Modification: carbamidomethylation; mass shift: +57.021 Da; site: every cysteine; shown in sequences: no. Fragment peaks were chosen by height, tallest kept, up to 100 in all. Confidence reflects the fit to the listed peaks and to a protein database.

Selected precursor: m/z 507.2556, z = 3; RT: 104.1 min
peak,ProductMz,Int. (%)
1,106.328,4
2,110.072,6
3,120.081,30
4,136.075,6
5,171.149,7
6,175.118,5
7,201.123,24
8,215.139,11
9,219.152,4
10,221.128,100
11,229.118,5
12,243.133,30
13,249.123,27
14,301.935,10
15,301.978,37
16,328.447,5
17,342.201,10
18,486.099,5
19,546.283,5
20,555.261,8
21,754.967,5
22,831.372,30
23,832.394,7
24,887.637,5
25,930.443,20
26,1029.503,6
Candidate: TFIEVVFENHER
Reliability: secure, 99%
Modified residues: none | Formula: C69H102N18O21 | Theoretical neutral mass: 1518.7467 Da | Matched intensity: 76%
Fragment annotation:
m/z 110.07: immonium H
m/z 120.08: immonium F
m/z 175.12: y1
m/z 201.12: internal EV-CO
m/z 215.14: internal IE-CO
m/z 221.13: a2
m/z 229.12: internal EV
m/z 243.13: internal IE
m/z 249.12: b2
m/z 342.20: internal IEV
m/z 555.26: y4
m/z 831.37: y6
m/z 930.44: y7
m/z 1029.50: y8

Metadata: Source species: Arabidopsis thaliana. Conditions of this sample: strain: Columbia-0; genotype: wild type. Enzyme used for proteolysis: trypsin. The instrument was Q Exactive HF, and the fragmentation method was HCD.